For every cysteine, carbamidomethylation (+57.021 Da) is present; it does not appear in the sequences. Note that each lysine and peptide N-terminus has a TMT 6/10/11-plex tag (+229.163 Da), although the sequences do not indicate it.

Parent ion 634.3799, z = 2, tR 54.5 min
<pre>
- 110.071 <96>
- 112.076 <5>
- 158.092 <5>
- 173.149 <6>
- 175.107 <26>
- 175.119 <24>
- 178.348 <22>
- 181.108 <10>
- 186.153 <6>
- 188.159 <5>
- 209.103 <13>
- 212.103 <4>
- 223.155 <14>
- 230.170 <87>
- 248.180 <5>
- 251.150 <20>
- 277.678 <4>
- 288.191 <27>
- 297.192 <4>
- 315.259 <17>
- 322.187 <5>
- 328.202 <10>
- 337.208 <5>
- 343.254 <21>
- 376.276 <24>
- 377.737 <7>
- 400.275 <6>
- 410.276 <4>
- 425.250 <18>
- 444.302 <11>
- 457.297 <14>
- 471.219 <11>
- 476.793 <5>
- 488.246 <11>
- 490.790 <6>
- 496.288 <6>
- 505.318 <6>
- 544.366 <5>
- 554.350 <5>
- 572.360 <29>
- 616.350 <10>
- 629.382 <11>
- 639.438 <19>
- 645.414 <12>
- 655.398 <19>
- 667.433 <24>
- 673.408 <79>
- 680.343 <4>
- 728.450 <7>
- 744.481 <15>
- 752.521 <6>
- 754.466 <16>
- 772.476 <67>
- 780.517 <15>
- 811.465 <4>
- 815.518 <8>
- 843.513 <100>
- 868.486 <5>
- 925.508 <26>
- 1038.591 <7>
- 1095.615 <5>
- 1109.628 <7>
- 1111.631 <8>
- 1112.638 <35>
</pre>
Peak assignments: 175.119 y1, 488.246 y4, 811.465 y7, 868.486 y8, 925.508 y9, 343.254 b1, 400.275 b2, 457.297 b3, 554.350 b4, 667.433 b5, 780.517 b6, 158.092 y1-NH3, 471.219 y4-NH3, 315.259 a1, 639.438 a5, 752.521 a6, 230.170 cleaved tag
Best candidate: IGGPILPSER
ID confidence: 0.99
Mods: only the fixed ones
Elemental formula: C54[13C]4H99N14[15N]O16
Theoretical neutral mass: 1266.7499 Da
Share of listed intensity explained: 27%
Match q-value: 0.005
Protein match: Alpha-aminoadipic semialdehyde dehydrogenase (ALDH7A1, P49419)
Location: 164-173
Species: Homo sapiens
Measured neutral mass: 1266.745 Da
Peptide ends: one end was not made by the enzyme
Residues the ladder does not order: P7-E9

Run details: Organisms in this study: Homo sapiens and Mus musculus. Digestion protease: trypsin. The spectra come from LTQ Orbitrap, and fragmentation was by HCD.